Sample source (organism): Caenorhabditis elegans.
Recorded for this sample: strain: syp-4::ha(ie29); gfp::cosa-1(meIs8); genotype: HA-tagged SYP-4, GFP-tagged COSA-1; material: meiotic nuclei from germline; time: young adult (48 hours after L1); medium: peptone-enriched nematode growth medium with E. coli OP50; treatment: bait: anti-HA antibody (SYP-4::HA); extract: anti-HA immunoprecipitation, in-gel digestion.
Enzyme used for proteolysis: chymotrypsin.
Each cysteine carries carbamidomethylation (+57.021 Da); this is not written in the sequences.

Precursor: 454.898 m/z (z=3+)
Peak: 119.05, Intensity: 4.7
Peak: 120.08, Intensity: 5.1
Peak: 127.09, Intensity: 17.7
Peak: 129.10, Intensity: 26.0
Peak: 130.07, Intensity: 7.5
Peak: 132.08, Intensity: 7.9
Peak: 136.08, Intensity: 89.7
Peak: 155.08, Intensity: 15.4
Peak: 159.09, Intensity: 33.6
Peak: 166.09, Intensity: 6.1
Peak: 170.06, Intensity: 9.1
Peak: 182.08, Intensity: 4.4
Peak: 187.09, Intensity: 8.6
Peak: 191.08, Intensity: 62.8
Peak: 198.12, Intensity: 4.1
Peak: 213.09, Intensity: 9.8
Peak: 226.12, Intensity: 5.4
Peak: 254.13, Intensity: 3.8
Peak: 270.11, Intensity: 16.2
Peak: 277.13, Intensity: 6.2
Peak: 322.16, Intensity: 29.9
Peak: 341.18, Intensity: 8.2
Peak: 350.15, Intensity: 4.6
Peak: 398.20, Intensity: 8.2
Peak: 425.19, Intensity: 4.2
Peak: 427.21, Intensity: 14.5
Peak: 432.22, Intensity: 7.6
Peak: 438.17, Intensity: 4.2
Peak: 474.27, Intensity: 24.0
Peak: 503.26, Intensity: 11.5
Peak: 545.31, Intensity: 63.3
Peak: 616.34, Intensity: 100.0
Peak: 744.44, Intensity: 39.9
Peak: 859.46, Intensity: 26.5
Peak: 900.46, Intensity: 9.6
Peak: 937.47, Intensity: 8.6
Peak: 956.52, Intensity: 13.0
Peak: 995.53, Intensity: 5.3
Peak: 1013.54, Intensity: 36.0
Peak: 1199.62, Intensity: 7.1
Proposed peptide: YWGPDKAAGREL
Certainty: confident, 99%
Alternatives: nothing close
Modifications: none
Elemental formula: C62H91N17O18
Monoisotopic mass: 1361.6728 Da
Explained intensity: 71%
Bond coverage: 8 of 11
Protein's organism: Caenorhabditis elegans
Neutral mass: 1361.672 Da
Ion assignments: 127.09 internal GP-CO; 136.08 Y immonium; 155.08 internal GP; 159.09 W immonium; 213.09 internal PD; 270.11 internal GPD; 322.16 a2; 341.18 internal PDK; 350.15 b2; 398.20 internal GPDK; 474.27 y4; 545.31 y5; 616.34 y6; 744.44 y7; 859.46 y8; 956.52 y9; 995.53 y10-H2O; 1013.54 y10; 1199.62 y11